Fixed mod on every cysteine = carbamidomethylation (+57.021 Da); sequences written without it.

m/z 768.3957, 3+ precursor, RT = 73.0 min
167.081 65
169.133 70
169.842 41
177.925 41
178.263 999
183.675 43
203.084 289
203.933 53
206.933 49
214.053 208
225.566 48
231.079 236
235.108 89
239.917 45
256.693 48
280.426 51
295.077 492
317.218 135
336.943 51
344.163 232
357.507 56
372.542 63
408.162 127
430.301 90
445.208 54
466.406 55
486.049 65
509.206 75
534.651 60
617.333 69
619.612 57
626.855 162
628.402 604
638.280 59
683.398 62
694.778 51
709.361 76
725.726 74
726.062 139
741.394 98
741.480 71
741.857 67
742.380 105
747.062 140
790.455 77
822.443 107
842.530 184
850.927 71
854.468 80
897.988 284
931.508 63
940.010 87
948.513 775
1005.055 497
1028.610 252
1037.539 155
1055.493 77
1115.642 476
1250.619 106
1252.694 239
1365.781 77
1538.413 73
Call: M[Oxidation]M[Oxidation]ITSQDVLHSWTIPTLGLK
Certainty: 99%
Mods: oxidation on M1 and oxidation on M2
Elemental formula: C102H167N25O31S2
Monoisotopic mass: 2302.1701 Da
Matched intensity: 58%
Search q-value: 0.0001
Measured neutral mass: 2302.165 Da
Order taken from the database: Q6-V8, P15-T16, G18-K20
Peak annotations:
948.513: y17++
628.402: y6
1005.055: y18++
295.077: b2
1115.642: y10
897.988: y16++
1028.610: y9
1252.694: y11
231.079: b2-CH4SO
344.163: b3-CH4SO
842.530: y8
626.855: y11++
747.062: parent-CH4SO+++
317.218: y3
408.162: b3
430.301: y4
940.010: y17-NH3++
854.468: y15++
1365.781: y12
509.206: b4
741.480: y7
683.398: y12++
638.280: b11++
445.208: b4-CH4SO

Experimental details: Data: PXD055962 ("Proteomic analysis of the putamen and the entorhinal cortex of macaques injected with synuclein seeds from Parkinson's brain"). Sample conditions: organism: Papio (baboon). The proteins were cleaved with trypsin. MS2 spectra: HCD, acquired on Orbitrap Fusion Lumos.